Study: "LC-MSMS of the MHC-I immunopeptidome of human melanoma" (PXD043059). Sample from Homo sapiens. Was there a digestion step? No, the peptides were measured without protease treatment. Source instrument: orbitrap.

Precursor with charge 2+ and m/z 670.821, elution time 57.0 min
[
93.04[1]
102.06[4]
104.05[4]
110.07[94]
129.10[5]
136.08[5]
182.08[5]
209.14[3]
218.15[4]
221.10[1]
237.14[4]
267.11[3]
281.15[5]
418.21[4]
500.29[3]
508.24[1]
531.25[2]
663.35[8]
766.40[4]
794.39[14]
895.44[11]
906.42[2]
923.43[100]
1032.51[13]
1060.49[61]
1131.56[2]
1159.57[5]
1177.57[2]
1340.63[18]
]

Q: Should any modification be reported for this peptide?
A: No reportable modification.

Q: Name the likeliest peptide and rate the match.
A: RITEYMEHVY, very high

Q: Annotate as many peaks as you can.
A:
  102.06 immonium E
  104.05 immonium M
  110.07 immonium H
  136.08 immonium Y
  182.08 y1
  209.14 HV-28 internal
  237.14 HV internal
  267.11 EH internal
  281.15 y2
  418.21 y3
  500.29 b4
  663.35 b5
  766.40 a6
  794.39 b6
  895.44 a7
  906.42 b7-17
  923.43 b7
  1060.49 b8
  1131.56 a9
  1159.57 b9
  1340.63 parent